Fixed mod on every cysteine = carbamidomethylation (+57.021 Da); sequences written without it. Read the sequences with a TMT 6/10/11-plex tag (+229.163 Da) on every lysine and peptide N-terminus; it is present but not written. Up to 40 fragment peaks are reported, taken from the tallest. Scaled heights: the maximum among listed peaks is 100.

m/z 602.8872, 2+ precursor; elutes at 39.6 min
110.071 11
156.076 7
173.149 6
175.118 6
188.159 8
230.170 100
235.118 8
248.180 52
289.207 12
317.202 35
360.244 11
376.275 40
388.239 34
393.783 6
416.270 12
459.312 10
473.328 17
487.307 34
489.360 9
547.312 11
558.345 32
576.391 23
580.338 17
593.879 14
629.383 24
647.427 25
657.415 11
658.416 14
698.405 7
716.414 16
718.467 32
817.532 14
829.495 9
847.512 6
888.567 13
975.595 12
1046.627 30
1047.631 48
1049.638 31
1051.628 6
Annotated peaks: [(376.275, "y1 +K"), (489.360, "y2 +L"), (576.391, "y3 +S"), (647.427, "y4 +A"), (718.467, "y5 +A"), (817.532, "y6 +V"), (888.567, "y7 +A"), (317.202, "b1 +S"), (388.239, "b2 +A"), (487.307, "b3 +V"), (558.345, "b4 +A"), (629.383, "b5 +A"), (716.414, "b6 +S"), (829.495, "b7 +L"), (698.405, "b6-H2O"), (289.207, "a1"), (360.244, "a2"), (459.312, "a3"), (593.879, "precursor-H2O^2+"), (230.170, "whole tag")]
Peptide: SAVAASLK
Confidence: 99%
Other contenders: none found
Modifications: only the fixed ones
Matched intensity: 61%
Bond coverage: 7 of 7
Protein match: Superkiller complex protein 3 (Skic3, F8VPK0)
Location: 1304-1311
Measured neutral mass: 1203.760 Da
Order not fixed by the main ion series: none

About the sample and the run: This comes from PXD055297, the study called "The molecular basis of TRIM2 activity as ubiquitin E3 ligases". Species listed for the study: Homo sapiens and Mus musculus. Conditions of this sample: method: TMT isobaric labelling, high pH reversed-phase fractionation, nanoLC-MS/MS DDA; fraction: fraction 3. Protease used: trypsin. Which fragmentation method? HCD.